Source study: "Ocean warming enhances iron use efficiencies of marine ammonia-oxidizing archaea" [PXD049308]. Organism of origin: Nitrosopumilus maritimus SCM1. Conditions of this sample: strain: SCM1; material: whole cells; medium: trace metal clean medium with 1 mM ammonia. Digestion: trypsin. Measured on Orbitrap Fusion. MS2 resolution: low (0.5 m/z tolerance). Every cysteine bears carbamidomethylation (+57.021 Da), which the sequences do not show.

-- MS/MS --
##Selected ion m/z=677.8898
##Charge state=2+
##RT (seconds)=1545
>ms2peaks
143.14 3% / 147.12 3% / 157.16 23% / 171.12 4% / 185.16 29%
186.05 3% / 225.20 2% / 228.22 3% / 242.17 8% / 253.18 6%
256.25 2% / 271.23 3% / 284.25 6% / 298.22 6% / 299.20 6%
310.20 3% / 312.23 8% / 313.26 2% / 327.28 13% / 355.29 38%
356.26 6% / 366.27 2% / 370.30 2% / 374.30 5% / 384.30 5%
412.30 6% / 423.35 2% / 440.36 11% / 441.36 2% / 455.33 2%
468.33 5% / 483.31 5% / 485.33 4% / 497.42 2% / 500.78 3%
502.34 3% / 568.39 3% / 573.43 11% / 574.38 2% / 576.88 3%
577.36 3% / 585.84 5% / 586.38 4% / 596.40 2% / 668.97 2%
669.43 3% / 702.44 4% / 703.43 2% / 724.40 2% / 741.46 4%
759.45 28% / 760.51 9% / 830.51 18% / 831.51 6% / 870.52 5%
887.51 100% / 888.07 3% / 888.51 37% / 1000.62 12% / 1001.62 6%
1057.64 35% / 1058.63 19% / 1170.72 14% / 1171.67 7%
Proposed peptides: {"AILGIGAGEAQNLK": "very high, 99%"}
Chemical formula: C59H103N17O19 | Calculated mass: 1353.7616 Da | Error: +2.5 ppm | Matched intensity: 75% | Bond coverage: 11 of 13 | Protein: Luciferase family protein (Nmar_1109, A9A4M7) | Protein positions: 108-121 | Taxon: Nitrosopumilus maritimus | Neutral mass: 1353.765 Da | Order not fixed by the main ion series: A1-I2, N12-L13
Assigned peaks: 147.12 -> y1, 157.16 -> a2, 185.16 -> b2, 242.17 -> y2-H2O, 298.22 -> b3, 327.28 -> a4, 355.29 -> b4, 374.30 -> y3, 440.36 -> a5, 468.33 -> b5, 485.33 -> y4-NH3, 497.42 -> a6, 502.34 -> y4, 568.39 -> a7, 573.43 -> y5, 574.38 -> y5+i, 596.40 -> b7, 668.97 -> precursor-H2O²⁺, 702.44 -> y6, 703.43 -> y6+i, 741.46 -> y7-H2O, 759.45 -> y7, 760.51 -> y7+i, 830.51 -> y8, 831.51 -> y8+i, 870.52 -> y9-NH3, 887.51 -> y9, 1000.62 -> y10, 1001.62 -> y10+i, 1057.64 -> y11, 1058.63 -> y11+i, 1170.72 -> y12, 1171.67 -> y12+i